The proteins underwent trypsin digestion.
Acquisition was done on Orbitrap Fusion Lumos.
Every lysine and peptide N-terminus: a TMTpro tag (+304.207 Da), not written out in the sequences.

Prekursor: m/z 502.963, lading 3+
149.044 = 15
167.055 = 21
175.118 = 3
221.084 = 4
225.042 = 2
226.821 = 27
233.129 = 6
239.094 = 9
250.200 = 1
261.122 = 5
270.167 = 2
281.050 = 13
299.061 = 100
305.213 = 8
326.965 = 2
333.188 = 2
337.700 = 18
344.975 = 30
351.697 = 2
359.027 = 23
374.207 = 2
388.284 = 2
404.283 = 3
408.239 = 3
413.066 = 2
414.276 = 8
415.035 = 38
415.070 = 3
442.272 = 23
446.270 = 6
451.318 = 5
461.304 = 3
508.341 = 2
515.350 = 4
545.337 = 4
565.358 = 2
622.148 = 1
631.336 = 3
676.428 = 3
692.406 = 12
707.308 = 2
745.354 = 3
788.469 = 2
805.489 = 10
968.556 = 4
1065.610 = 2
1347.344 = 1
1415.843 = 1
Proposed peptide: HPYLFVIGTR
Match probability: 0.99
Modified residues: only the fixed ones | Theoretical neutral mass: 1505.8679 Da | Bond coverage: 8 of 9 | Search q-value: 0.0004 | Observed mass: 1505.867 Da | Order not shown by the fragments: G8-T9
Annotation:
149.044 = 15 unknown
167.055 = 21 unknown
175.118 = 3 y1
221.084 = 4 unknown
225.042 = 2 unknown
226.821 = 27 unknown
233.129 = 6 unknown
239.094 = 9 unknown
250.200 = 1 unknown
261.122 = 5 unknown
270.167 = 2 b2++
281.050 = 13 unknown
299.061 = 100 unknown
305.213 = 8 cleaved tag
326.965 = 2 unknown
333.188 = 2 y3
337.700 = 18 y6-H2O++
344.975 = 30 unknown
351.697 = 2 b3++
359.027 = 23 unknown
374.207 = 2 PYL internal
388.284 = 2 unknown
404.283 = 3 unknown
408.239 = 3 b4++
413.066 = 2 unknown
414.276 = 8 a1
415.035 = 38 unknown
415.070 = 3 unknown
442.272 = 23 b1
446.270 = 6 y4
451.318 = 5 unknown
461.304 = 3 unknown
508.341 = 2 unknown
515.350 = 4 unknown
545.337 = 4 y5
565.358 = 2 unknown
622.148 = 1 unknown
631.336 = 3 unknown
676.428 = 3 unknown
692.406 = 12 y6
707.308 = 2 unknown
745.354 = 3 unknown
788.469 = 2 y7-NH3
805.489 = 10 y7
968.556 = 4 y8
1065.610 = 2 y9
1347.344 = 1 unknown
1415.843 = 1 unknown